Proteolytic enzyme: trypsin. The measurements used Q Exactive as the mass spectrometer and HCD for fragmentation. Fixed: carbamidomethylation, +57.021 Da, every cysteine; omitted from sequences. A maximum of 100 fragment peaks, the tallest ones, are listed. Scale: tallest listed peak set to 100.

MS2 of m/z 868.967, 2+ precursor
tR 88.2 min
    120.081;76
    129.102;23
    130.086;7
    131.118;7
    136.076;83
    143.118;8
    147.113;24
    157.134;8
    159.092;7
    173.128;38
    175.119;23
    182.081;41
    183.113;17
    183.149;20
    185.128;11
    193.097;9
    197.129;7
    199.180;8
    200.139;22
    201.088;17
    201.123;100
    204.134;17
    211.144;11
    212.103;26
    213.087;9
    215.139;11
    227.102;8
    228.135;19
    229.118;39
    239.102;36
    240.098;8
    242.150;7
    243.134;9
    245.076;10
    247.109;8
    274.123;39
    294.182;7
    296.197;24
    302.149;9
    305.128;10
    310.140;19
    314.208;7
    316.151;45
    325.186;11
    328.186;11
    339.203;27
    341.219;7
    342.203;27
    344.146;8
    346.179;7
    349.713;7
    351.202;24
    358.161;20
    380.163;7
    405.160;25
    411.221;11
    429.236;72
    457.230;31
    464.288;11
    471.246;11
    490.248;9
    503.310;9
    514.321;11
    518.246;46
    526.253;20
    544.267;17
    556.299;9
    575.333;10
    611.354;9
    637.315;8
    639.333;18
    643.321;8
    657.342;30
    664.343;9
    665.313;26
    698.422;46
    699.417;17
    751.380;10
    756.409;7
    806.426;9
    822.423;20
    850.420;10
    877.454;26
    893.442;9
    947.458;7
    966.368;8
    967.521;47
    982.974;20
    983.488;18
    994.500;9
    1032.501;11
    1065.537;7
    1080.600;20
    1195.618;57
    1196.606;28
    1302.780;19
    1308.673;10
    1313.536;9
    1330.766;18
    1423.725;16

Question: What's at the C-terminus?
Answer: That is lysine (K).

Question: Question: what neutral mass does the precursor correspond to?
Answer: Multiplying (m/z − 1.00728) by 2 gives a neutral mass of 1735.919 Da.

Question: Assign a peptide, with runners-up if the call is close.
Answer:
1. ISLDIDLVPCFLFGK	99%

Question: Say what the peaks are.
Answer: 120.081 [immonium F], 129.102 [y1-H2O], 130.086 [y1-NH3], 147.113 [y1], 173.128 [a2], 183.113 [b2-H2O], 201.123 [b2], 204.134 [y2], 296.197 [b3-H2O], 314.208 [b3], 316.151 [internal SLD], 328.186 [internal DLV], 342.203 [internal LDI], 344.146 [internal DID], 351.202 [y3], 405.160 [internal PCF], 411.221 [b4-H2O], 429.236 [b4], 457.230 [internal LDID], 464.288 [y4], 518.246 [internal PCFL], 611.354 [y5], 639.333 [b6-H2O], 657.342 [b6], 665.313 [internal PCFLF], 967.521 [y8], 1080.600 [y9], 1195.618 [y10], 1423.725 [y12]

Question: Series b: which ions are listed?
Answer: b2, b3, b4 and b6.

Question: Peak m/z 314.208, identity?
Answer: The ion observed at m/z 314.208 is b3. It represents the first 3 residues (ISL), charge 1+.

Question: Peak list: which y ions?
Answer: y1, y2, y3, y4, y5, y8, y9, y10 and y12.